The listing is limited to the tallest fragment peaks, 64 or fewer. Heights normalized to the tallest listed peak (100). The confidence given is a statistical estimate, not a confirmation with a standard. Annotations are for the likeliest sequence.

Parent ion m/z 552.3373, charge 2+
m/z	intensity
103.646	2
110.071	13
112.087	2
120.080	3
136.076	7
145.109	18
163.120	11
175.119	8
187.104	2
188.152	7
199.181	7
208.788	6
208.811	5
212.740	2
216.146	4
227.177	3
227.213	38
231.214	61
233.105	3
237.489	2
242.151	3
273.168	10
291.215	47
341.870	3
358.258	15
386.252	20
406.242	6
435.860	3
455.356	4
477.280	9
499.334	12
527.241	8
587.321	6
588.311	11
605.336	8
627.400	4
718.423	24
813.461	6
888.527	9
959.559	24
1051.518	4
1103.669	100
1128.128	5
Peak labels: y1 at 291.22; y2 at 406.24; y3 at 477.28; y4 at 605.34; y5 at 718.42; y7 at 888.53; b1 at 216.15; b2 at 273.17; b3 at 386.25; b4 at 499.33; b5 at 627.40; b7 at 813.46; y4-18 at 587.32; y4-17 at 588.31; a1 at 188.15; a3 at 358.26; prec at 1103.67; cleaved tag at 145.11
Rank 1: (+144.10)-AGILQADK(+144.10) 0.99
Mass error: +1.0 ppm
Explained intensity: 58%
Bond coverage: 7 of 7
Measured neutral mass: 1102.660 Da
Stretches of unproven order: none

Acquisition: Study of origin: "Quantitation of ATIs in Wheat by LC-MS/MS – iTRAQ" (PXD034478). Organisms in this study: Triticum aestivum and Triticum turgidum subsp. durum. Experimental condition: material: wholemeal flour (grain); extract: total extractable protein (50% 1-propanol, Tris-HCl, DTT), tryptic peptides; itraq mix: control cultivar (114, 116) and ATI-silenced line (115, 117). The peptides result from digestion with trypsin. Measurements were performed with Q Exactive HF as the instrument.